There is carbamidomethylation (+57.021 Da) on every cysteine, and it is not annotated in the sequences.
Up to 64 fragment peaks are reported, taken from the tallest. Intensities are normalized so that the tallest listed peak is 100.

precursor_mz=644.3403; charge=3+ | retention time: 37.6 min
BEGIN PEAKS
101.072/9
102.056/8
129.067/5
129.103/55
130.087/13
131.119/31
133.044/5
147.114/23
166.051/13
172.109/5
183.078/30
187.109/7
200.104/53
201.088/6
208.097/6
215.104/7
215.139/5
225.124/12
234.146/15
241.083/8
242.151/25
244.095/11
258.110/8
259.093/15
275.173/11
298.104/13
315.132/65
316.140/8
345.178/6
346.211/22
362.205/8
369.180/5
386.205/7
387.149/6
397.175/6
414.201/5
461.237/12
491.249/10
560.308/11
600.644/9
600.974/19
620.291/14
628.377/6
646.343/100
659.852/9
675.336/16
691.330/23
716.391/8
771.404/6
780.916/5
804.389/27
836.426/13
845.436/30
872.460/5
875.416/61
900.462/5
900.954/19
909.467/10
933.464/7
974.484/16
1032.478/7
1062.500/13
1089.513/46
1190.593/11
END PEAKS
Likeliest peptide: IQEEIKKEELAEEQSK, probability 99%
Modified residues: none
Calculated monoisotopic mass: 1929.9895 Da
Precursor error: +5.0 ppm
Share of listed intensity explained: 33%
Bonds covered: 14 of 15
Protein: DUF1682 family protein (CAALFM_C207010WA, A0A1D8PHU4)
Species: Candida albicans
Observed mass: 1929.999 Da
Assignments:
BEGIN PEAKS
101.072/9 immonium Q
102.056/8 immonium E
129.067/5 unknown
129.103/55 y1-H2O
130.087/13 y1-NH3
131.119/31 unknown
133.044/5 unknown
147.114/23 y1
166.051/13 unknown
172.109/5 unknown
183.078/30 unknown
187.109/7 unknown
200.104/53 unknown
201.088/6 unknown
208.097/6 unknown
215.104/7 unknown
215.139/5 unknown
225.124/12 b2-NH3
234.146/15 y2
241.083/8 unknown
242.151/25 b2
244.095/11 unknown
258.110/8 unknown
259.093/15 unknown
275.173/11 unknown
298.104/13 unknown
315.132/65 unknown
316.140/8 unknown
345.178/6 y3-NH3
346.211/22 unknown
362.205/8 y3
369.180/5 unknown
386.205/7 unknown
387.149/6 unknown
397.175/6 unknown
414.201/5 unknown
461.237/12 unknown
491.249/10 y4
560.308/11 unknown
600.644/9 unknown
600.974/19 unknown
620.291/14 y5
628.377/6 unknown
646.343/100 unknown
659.852/9 y11^2+
675.336/16 unknown
691.330/23 y6
716.391/8 y12^2+
771.404/6 unknown
780.916/5 y13^2+
804.389/27 unknown
836.426/13 y14-H2O^2+
845.436/30 y14^2+
872.460/5 unknown
875.416/61 unknown
900.462/5 y15-H2O^2+
900.954/19 y15-NH3^2+
909.467/10 y15^2+
933.464/7 y8
974.484/16 unknown
1032.478/7 unknown
1062.500/13 y9
1089.513/46 unknown
1190.593/11 y10
END PEAKS

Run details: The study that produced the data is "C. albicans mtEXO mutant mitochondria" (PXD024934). Sampled organism(s): Candida albicans. Conditions of this sample: material: isolated mitochondria; extract: FASP trypsin digest. Proteins were subjected to digestion with trypsin. Tandem mass spectra were obtained on LTQ Orbitrap Elite by means of HCD fragmentation.